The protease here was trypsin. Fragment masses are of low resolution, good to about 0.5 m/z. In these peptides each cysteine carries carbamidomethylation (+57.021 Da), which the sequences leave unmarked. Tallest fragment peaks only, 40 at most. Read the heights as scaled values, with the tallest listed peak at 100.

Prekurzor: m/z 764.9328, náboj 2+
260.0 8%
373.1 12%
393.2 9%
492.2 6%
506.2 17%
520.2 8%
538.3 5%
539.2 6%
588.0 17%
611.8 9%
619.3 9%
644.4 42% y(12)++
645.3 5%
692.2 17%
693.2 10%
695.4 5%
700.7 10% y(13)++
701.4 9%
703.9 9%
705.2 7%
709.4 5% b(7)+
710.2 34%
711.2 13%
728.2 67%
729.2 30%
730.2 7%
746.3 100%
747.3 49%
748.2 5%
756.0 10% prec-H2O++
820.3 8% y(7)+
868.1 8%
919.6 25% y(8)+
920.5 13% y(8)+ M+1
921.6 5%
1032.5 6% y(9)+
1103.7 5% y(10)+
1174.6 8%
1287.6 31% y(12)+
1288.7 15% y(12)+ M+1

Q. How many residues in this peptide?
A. The peptide is 14 residues long.

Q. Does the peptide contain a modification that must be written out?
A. None to report.

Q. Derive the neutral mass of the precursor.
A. 1527.851 Da, from (m/z − 1.00728) × 2.

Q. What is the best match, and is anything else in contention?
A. {"KLPSALVDETTVQK": 0.99}

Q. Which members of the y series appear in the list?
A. y7, y8, y9, y10, y12 and y13.

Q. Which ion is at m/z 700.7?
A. That's y(13)++ at m/z 700.7, in other words the last 13 residues (LPSALVDETTVQK), charge 2+.

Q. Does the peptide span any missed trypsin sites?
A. Missed cleavages: 1; C-terminal to K1.